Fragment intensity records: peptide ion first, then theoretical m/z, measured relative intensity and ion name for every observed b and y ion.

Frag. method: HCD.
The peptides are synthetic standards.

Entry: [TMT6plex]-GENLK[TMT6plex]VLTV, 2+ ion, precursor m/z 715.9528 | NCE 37
219.134 7 y2
287.192 11 b1
416.234 20 b2
500.813 100 b5²⁺
530.277 19 b3
550.347 100 b6²⁺
606.889 78 b7²⁺
643.361 12 b4
657.413 30 b8²⁺
788.544 7 y5
901.628 3 y6
1000.619 3 b5
1015.671 3 y7
1099.688 2 b6

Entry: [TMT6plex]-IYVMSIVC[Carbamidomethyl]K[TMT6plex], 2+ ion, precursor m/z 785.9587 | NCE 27
343.254 100 b1
376.276 32 y1
506.318 48 b2
536.306 46 y2
605.386 58 b3
635.375 46 y3
736.427 43 b4
748.459 14 y4
823.459 15 b5
835.491 40 y5
936.543 22 b6
966.531 33 y6
1035.611 16 b7
1065.600 17 y7
1195.642 7 b8
1228.663 43 y8

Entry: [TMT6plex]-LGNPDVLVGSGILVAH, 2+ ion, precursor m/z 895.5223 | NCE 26
156.077 100 y1
227.114 75 y2
326.182 28 y3
343.254 9 b1
400.276 3 b2
439.266 17 y4
514.319 19 b3
609.372 6 y6
696.404 3 y7
726.398 17 b5
753.425 14 y8
825.467 16 b6
852.494 4 y9
938.551 20 b7
965.578 4 y10
1037.619 36 b8
1064.646 7 y11
1094.641 8 b9
1181.673 6 b10
1238.694 13 b11
1276.726 7 y13
1351.778 18 b12
1464.862 17 b13
1563.931 25 b14
1634.968 21 b15

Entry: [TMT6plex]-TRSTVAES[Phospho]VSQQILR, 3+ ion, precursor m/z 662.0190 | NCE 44
175.119 100 y1
244.163 13 b2²⁺
288.203 12 y2
331.218 8 b1
338.203 12 b4²⁺
387.737 9 b5²⁺
401.287 12 y3
423.256 14 b6²⁺
487.319 9 b2
487.777 10 b7²⁺
529.346 13 y4
657.404 10 y5
675.399 6 b4
744.436 30 y6
774.467 6 b5
843.505 10 y7
845.504 7 b6

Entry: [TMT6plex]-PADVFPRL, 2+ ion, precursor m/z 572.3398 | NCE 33
132.102 2 y1
385.256 6 y3
398.260 5 b2
506.793 24 b7²⁺
513.287 100 b3
532.324 4 y4
612.355 19 b4
631.393 71 y5
746.420 4 y6
759.424 38 b5
817.457 4 y7

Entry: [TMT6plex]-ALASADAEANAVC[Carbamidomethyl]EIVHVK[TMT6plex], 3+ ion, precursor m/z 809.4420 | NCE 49
301.207 33 b1
306.705 4 y3²⁺
376.276 49 y1
414.291 34 b2
475.344 37 y2
485.328 42 b3
572.361 33 b4
612.403 17 y3
643.398 18 b5
711.471 4 y4
758.425 100 b6
824.556 1 y5
829.462 31 b7
958.504 22 b8
1029.541 7 b9
1143.584 4 b10
1214.621 2 b11

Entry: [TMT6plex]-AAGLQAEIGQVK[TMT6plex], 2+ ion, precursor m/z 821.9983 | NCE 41
301.207 86 b1
372.244 55 b2
376.276 82 y1
429.266 100 b3
475.344 38 y2
542.350 64 b4
603.403 12 y3
660.424 48 y4
670.409 74 b5
741.446 43 b6
773.508 22 y5
870.488 63 b7
902.551 11 y6
973.588 12 y7
983.572 14 b8
1040.594 10 b9
1101.646 5 y8
1168.652 9 b10
1267.721 1 b11
1271.752 2 y10
1342.789 2 y11

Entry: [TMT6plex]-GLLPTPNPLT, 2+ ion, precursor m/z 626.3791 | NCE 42
233.150 4 y2
287.192 9 b1
330.202 8 y3
400.276 50 b2
513.360 100 b3
610.413 7 b4
711.460 47 b5
922.556 32 b7

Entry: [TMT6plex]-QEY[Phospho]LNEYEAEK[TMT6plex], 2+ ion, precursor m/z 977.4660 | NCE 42
358.229 91 b1
376.276 89 y1
487.271 100 b2
505.318 34 y2
576.355 47 y3
705.398 16 y4
730.301 40 b3
843.385 15 b4
868.461 12 y5
957.428 22 b5
997.504 6 y6
1086.471 12 b6
1111.547 7 y7
1224.631 5 y8
1378.577 5 b8

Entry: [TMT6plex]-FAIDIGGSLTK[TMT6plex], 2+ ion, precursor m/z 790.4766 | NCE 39
376.276 40 y1
377.239 42 b1
448.276 62 b2
477.323 24 y2
561.360 27 b3
590.407 10 y3
676.387 100 b4
734.461 12 y5
789.471 18 b5
791.482 41 y6
846.492 12 b6
903.514 7 b7
904.567 41 y7
990.546 10 b8
1019.593 25 y8
1103.630 4 b9
1132.677 12 y9
1203.715 12 y10
1204.677 8 b10

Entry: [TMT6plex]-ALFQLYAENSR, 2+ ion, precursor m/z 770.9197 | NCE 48
175.119 33 y1
262.151 12 y2
301.207 100 b1
376.194 20 y3
414.291 64 b2
505.237 4 y4
561.360 46 b3
576.274 5 y5
689.418 59 b4
739.337 7 y6
802.502 16 b5
852.421 4 y7
965.566 3 b6
980.480 4 y8

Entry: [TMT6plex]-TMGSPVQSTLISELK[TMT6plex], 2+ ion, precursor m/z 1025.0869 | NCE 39
331.218 61 b1
376.276 100 y1
462.258 37 b2
489.360 56 y2
519.280 44 b3
606.312 85 b4
618.402 20 y3
703.365 4 b5
705.434 65 y4
802.433 33 b6
818.518 27 y5
930.492 20 b7
931.603 8 y6
1017.524 12 b8
1032.650 9 y7
1118.571 10 b9
1119.682 14 y8
1231.655 10 b10
1247.741 7 y9
1344.740 4 b11
1431.771 2 b12
1443.862 8 y11
1560.814 3 b13

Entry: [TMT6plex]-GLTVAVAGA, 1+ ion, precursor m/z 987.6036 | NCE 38
287.192 24 b1
400.276 35 b2
501.323 82 b3
600.392 74 b4
671.429 100 b5
770.497 28 b6
841.534 8 b7